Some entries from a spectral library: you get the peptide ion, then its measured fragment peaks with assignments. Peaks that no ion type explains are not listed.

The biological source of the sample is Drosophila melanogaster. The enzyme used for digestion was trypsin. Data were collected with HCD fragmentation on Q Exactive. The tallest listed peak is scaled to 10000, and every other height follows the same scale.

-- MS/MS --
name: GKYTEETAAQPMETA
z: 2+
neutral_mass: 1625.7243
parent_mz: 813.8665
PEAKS
101.071 = 2156 (immonium Q); 102.055 = 1078 (immonium E); 104.053 = 546 (immonium M); 136.076 = 1190 (immonium Y); 173.092 = 2317 (y2-H2O); 186.123 = 1796 (b2); 191.102 = 6323 (y2); 244.128 = 485 (int TAA);
271.140 = 600 (int AAQ); 297.155 = 915 (int AQP); 302.134 = 3213 (y3-H2O); 320.143 = 1343 (y3); 331.180 = 688 (b3-H2O); 340.132 = 1301 (int PME-H2O); 342.129 = 697 (int TEE-H2O); 344.125 = 497 (int MET-H2O);
349.188 = 1027 (b3); 358.142 = 10000 (int PME); 360.141 = 1031 (int TEE); 362.137 = 858 (int MET); 372.188 = 782 (int TAAQ); 376.149 = 628 (int YTE-H2O); 394.161 = 456 (int YTE); 433.172 = 851 (y4-H2O);
450.235 = 917 (b4); 459.189 = 3308 (int PMET); 476.224 = 496 (b9^2+); 530.227 = 3079 (y5-H2O); 548.237 = 7656 (y5); 561.270 = 805 (b5-H2O); 579.280 = 914 (b5); 588.781 = 569 (b11^2+);
658.286 = 1138 (y6-H2O); 690.304 = 706 (b6-H2O); 708.320 = 1483 (b6); 809.368 = 1165 (b7); 862.394 = 1230 (b8-H2O); 880.405 = 2101 (b8); 933.432 = 1013 (b9-H2O); 951.441 = 2445 (b9);
1061.488 = 1675 (b10-H2O); 1079.499 = 5537 (b10)
Confidence: 99%